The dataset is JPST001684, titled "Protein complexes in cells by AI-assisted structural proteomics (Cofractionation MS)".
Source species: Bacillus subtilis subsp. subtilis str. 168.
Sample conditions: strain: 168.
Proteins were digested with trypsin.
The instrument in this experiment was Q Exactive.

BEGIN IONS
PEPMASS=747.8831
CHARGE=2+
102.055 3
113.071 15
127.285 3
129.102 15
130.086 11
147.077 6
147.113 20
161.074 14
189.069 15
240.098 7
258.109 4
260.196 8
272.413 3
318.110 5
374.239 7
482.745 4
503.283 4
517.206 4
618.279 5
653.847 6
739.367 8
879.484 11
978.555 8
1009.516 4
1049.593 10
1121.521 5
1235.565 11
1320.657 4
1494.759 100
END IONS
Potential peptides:
- GMEQAVAVAIENLK plus a sodium ion in place of a proton (+21.982 Da), site not determined - 0.90
Neutral mass: 1493.752 Da
What each peak is:
mz,ion
1494.759,parent
147.113,y1
129.102,y1-H2O
189.069,b2
161.074,a2
1235.565,b12
879.484,y8
130.086,y1-NH3
1049.593,y10
260.196,y2
978.555,y9
739.367,parent-NH3²⁺
240.098,int. EQ-H2O
374.239,y3
653.847,y12²⁺
318.110,b3
1121.521,b11
517.206,b5
258.109,int. EQ
102.055,Imm-E